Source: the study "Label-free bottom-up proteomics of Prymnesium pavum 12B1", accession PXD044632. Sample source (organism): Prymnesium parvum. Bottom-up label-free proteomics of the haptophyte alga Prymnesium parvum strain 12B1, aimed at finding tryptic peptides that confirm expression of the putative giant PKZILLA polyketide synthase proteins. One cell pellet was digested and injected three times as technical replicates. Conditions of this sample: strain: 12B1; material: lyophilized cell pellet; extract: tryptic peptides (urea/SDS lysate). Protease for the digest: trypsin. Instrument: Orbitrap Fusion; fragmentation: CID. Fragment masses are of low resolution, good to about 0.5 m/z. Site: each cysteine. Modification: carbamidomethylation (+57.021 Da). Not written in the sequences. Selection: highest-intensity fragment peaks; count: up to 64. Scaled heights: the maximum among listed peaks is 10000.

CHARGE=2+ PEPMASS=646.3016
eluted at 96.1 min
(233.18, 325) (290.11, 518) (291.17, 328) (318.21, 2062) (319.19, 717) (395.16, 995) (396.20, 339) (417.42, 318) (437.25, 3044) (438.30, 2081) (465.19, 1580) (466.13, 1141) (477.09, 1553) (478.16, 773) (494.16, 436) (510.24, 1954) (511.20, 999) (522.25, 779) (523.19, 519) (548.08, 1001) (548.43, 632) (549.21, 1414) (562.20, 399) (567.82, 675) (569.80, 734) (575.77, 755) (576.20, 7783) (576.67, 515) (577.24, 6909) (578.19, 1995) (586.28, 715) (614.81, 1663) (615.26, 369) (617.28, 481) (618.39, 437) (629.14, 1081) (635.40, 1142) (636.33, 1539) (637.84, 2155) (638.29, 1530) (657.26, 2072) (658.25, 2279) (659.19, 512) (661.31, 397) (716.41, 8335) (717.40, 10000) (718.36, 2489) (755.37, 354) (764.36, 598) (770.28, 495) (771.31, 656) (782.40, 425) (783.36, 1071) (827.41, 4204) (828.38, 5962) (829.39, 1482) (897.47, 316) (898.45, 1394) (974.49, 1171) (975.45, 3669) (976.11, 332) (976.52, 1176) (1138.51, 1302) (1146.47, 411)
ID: GPYFGLFDTM[Oxidation]K, probable
Monoisotopic mass: 1290.5955 Da
Precursor error: -5.3 ppm
Bond coverage: 6 of 10
Order not fixed by the main ion series: G1-Y3, T9-K11
Fragment assignments: 290.11 (a3); 318.21 (b3); 395.16 (y3); 396.20 (y3 13C); 437.25 (a4); 465.19 (b4); 510.24 (y4); 522.25 (b5); 617.28 (b6-H2O); 635.40 (b6); 657.26 (y5); 764.36 (b7-H2O); 770.28 (y6); 782.40 (b7); 827.41 (y7); 897.47 (b8); 974.49 (y8)